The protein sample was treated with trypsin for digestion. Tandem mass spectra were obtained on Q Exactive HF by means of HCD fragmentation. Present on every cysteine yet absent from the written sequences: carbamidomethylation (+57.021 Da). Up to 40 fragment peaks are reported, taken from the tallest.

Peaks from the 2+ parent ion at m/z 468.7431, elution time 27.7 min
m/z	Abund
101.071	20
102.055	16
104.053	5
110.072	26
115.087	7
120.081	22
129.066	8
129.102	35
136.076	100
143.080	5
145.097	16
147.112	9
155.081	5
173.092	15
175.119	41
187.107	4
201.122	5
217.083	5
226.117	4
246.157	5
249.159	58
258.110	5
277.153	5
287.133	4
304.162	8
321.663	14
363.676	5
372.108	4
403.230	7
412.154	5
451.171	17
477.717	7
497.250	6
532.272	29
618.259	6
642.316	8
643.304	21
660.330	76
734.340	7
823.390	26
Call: LYQEVER [99%]
PTMs: none; Error: +0.4 ppm; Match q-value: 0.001; Residues the ladder does not order: none
Peak assignments: 101.071 = Q immonium | 102.055 = E immonium | 136.076 = Y immonium | 175.119 = y1 | 249.159 = a2 | 258.110 = int QE | 277.153 = b2 | 287.133 = y2-17 | 304.162 = y2 | 321.663 = y5-18^2 | 403.230 = y3 | 532.272 = y4 | 642.316 = y5-18 | 643.304 = y5-17 | 660.330 = y5 | 823.390 = y6